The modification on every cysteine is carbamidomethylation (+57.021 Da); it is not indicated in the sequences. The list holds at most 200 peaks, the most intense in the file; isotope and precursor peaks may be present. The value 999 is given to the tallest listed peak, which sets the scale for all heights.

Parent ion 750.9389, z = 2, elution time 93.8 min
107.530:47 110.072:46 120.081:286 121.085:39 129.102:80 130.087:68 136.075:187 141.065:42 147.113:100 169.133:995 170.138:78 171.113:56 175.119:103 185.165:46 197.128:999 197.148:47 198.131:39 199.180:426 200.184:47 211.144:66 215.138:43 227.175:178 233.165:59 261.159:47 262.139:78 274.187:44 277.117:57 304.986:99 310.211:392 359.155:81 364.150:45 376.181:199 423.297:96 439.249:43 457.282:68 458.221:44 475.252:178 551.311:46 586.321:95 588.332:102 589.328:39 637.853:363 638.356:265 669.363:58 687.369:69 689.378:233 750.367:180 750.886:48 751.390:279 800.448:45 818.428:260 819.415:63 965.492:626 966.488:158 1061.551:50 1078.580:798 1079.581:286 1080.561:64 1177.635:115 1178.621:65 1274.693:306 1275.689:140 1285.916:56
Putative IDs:
1. LLPVLFETLVNDK [very high]
Mods: none; Elemental formula: C71H117N15O20; Mass error: +2.2 ppm; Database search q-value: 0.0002; Residues whose order the peaks leave open: none
Peak labels: int. PV = 197.128, int. PV-CO = 169.133, y9 = 1078.580, y8 = 965.492, a2 = 199.180, int. LPV = 310.211, y11^2 = 637.853, y11 = 1274.693, immonium F = 120.081, y9 M+1 = 1079.581, y11^2 M+1 = 638.356, y7 = 818.428, y6 = 689.378, y3 = 376.181, b2 = 227.175, y4 = 475.252, y8 M+1 = 966.488, y11 M+1 = 1275.689, y10 = 1177.635, y5 = 588.332, y1 = 147.113, b4 = 423.297, int. PVLFE = 586.321, y3-NH3 = 359.155, y1-H2O = 129.102, y2 = 262.139, int. PV-CO M+1 = 170.138, int. PVLFET = 687.369, int. PVLF = 457.282, y1-NH3 = 130.087, int. LP = 211.144, int. LF-CO = 233.165, int. FE = 277.117, y9-NH3 = 1061.551, a2 M+1 = 200.184, int. LF = 261.159, y4-NH3 = 458.221, int. TL = 215.138, immonium F M+1 = 121.085, int. PV M+1 = 198.131

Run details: Proteolysis was carried out with trypsin. Spectra from Q Exactive HF-X, fragmentation method HCD.